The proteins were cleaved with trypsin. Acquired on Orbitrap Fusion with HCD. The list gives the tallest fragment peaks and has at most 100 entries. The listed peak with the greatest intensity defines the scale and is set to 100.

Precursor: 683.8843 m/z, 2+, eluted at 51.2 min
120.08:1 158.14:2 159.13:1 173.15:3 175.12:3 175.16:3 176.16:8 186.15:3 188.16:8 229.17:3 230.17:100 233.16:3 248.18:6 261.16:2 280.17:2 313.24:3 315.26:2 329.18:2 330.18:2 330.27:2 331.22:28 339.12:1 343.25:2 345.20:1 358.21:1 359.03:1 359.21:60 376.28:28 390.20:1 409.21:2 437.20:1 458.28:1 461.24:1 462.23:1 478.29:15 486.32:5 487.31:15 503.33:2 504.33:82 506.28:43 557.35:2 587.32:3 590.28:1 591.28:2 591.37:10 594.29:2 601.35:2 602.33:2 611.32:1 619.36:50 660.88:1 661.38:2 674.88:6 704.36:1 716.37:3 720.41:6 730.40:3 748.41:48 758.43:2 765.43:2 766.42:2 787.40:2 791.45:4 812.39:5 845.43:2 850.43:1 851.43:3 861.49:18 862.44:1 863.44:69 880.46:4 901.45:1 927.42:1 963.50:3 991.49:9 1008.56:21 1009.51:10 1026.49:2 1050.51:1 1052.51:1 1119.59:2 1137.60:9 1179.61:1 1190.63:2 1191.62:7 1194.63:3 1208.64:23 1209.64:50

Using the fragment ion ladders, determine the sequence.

Given a precursor m/z of 683.8843 and a charge of 2+, the neutral mass equals 1365.754 Da.

y ladder, read from the C-terminal end, beginning with water plus a proton (19.018):
y1 376.28: +357.26 = K(+229.16)
y2 504.33: +128.05 = Q
y? 861.49: +357.16 = a gap, not read here
y? 1008.56: +147.07 = F
From: last y ion; to: whole peptide (MH+); difference: 358.20 = E with the terminal +229.16

b ions read from the N-terminal end; the starting point is a proton (1.007):
b1 359.21: +358.20 = E with the terminal +229.16
b2 506.28: +147.07 = F
b3 619.36: +113.08 = L/I
b4 748.41: +129.05 = E
b5 863.44: +115.03 = D
b6 991.49: +128.05 = Q
Gap from the last b ion to MH+ - H2O: 357.26 = K(+229.16)

Assigned peptide [TMT6plex]-EFLEDQK[TMT6plex], theoretical mass 1365.755 Da. Caveat: nothing in these steps tells L from I.

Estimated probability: 0.99
Marked peaks:
| m/z | ion |
|---|---|
| 120.08 | immonium F |
| 230.17 | tag ion |
| 233.16 | internal FL-CO |
| 261.16 | internal FL |
| 331.22 | a1 |
| 359.21 | b1 |
| 376.28 | y1 |
| 390.20 | internal FLE |
| 478.29 | a2 |
| 486.32 | y2-H2O |
| 487.31 | y2-NH3 |
| 504.33 | y2 |
| 506.28 | b2 |
| 591.37 | a3 |
| 601.35 | b3-H2O |
| 602.33 | y3-NH3 |
| 619.36 | b3 |
| 674.88 | prec-H2O++ |
| 720.41 | a4 |
| 730.40 | b4-H2O |
| 748.41 | b4 |
| 845.43 | b5-H2O |
| 861.49 | y5 |
| 863.44 | b5 |
| 963.50 | a6 |
| 991.49 | b6 |
| 1008.56 | y6 |